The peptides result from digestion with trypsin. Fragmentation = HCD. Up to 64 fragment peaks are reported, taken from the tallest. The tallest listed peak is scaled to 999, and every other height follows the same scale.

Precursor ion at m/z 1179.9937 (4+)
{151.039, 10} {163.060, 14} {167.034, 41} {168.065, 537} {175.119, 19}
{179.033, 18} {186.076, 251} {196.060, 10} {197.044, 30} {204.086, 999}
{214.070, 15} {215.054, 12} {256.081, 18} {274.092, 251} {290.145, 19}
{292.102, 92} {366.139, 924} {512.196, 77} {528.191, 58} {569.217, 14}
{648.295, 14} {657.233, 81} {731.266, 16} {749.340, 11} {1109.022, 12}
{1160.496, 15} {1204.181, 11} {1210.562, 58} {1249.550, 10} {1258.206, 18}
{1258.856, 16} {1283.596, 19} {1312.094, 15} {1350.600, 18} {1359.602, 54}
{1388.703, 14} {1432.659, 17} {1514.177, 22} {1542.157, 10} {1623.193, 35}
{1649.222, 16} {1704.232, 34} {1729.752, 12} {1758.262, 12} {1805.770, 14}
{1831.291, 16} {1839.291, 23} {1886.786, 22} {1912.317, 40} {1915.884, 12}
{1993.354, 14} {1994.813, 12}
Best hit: no reliable match